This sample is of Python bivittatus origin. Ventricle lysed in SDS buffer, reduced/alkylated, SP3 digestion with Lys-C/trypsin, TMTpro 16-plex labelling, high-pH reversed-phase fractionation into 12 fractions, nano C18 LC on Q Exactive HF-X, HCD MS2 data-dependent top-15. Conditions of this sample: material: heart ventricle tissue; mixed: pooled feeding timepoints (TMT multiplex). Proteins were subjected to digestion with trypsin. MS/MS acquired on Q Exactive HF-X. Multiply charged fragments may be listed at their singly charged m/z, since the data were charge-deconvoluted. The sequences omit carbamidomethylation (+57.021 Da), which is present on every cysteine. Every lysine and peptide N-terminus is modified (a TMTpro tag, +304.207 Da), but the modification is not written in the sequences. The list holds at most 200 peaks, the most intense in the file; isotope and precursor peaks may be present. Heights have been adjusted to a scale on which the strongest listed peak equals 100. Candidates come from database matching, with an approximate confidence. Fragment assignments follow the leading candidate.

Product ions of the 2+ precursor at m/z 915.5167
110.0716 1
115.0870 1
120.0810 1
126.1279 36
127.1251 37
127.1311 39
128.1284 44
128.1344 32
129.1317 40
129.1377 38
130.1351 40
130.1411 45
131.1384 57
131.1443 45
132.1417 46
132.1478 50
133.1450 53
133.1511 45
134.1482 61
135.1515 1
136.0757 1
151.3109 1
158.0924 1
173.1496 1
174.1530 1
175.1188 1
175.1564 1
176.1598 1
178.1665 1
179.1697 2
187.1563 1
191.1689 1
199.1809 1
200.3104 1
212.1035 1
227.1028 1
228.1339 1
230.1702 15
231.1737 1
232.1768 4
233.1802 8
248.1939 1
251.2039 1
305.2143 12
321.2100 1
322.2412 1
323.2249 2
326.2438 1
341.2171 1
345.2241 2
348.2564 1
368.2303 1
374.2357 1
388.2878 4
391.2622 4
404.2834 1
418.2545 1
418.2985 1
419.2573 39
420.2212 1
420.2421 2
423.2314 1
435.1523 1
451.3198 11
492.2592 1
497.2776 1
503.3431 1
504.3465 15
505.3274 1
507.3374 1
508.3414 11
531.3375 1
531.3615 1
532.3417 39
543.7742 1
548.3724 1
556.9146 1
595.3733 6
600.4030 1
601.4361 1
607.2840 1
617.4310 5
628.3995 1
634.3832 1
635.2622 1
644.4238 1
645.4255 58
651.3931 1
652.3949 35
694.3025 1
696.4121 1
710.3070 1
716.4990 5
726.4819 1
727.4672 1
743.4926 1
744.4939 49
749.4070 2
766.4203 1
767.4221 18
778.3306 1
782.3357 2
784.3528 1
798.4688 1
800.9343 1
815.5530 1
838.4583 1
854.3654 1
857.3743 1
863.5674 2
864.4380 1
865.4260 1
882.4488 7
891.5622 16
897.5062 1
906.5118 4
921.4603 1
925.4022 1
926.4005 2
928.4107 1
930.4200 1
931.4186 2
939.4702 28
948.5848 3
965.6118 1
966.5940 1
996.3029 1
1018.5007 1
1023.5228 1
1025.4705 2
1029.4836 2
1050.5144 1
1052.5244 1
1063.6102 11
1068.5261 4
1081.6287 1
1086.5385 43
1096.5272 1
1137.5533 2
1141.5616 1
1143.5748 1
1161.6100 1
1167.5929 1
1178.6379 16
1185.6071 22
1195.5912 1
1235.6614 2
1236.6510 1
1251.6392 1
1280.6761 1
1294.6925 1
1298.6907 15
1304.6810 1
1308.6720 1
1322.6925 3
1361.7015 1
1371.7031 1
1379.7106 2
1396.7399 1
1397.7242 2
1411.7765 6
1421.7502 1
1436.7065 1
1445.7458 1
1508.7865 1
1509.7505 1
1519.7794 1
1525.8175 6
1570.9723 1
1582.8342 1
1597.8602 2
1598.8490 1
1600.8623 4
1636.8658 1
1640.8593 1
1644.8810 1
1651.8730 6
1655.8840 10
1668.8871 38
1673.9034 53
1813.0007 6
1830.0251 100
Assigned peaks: 120.0810 -> imm(F), 126.1279 -> tag reporter, 127.1251 -> tag reporter, 127.1311 -> tag reporter, 128.1284 -> tag reporter, 128.1344 -> tag reporter, 129.1317 -> tag reporter, 129.1377 -> tag reporter, 130.1351 -> tag reporter, 130.1411 -> tag reporter, 131.1384 -> tag reporter, 131.1443 -> tag reporter, 132.1417 -> tag reporter, 132.1478 -> tag reporter, 133.1450 -> tag reporter, 133.1511 -> tag reporter, 134.1482 -> tag reporter, 135.1515 -> tag reporter, 305.2143 -> whole tag, 326.2438 -> ILV internal, 391.2622 -> a1, 419.2573 -> b1, 435.1523 -> FGDD internal, 451.3198 -> y1, 504.3465 -> a2, 508.3414 -> y2, 532.3417 -> b2, 543.7742 -> y8 2+, 595.3733 -> y3, 617.4310 -> a3, 628.3995 -> b3-NH3, 634.3832 -> y4-H2O, 645.4255 -> b3, 652.3949 -> y4, 716.4990 -> a4, 726.4819 -> b4-H2O, 727.4672 -> b4-NH3, 744.4939 -> b4, 749.4070 -> y5-H2O, 767.4221 -> y5, 863.5674 -> a5, 864.4380 -> y6-H2O, 865.4260 -> y6-NH3, 882.4488 -> y6, 891.5622 -> b5, 906.5118 -> p-H2O 2+, 921.4603 -> y7-H2O, 939.4702 -> y7, 948.5848 -> b6, 1063.6102 -> b7, 1068.5261 -> y8-H2O, 1086.5385 -> y8, 1161.6100 -> b8-NH3, 1167.5929 -> y9-H2O, 1178.6379 -> b8, 1185.6071 -> y9, 1235.6614 -> b9, 1280.6761 -> y10-H2O, 1294.6925 -> a10, 1298.6907 -> y10, 1304.6810 -> b10-H2O, 1322.6925 -> b10, 1361.7015 -> b11-H2O, 1379.7106 -> b11, 1411.7765 -> y11, 1830.0251 -> p
Matches:
  NILVFGDDGSGK 0.99
Modifications: only the fixed ones
Formula: C69[13C]14H134N16[15N]4O25
Calculated monoisotopic mass: 1829.0180 Da
Precursor error: +0.5 ppm
Intensity explained: 85%
Cleavages seen: 11 of 11
Protein match: Dynein light intermediate chain (DYNC1LI2, A0A9F5II06)
Species: Python bivittatus
Stretches of unproven order: none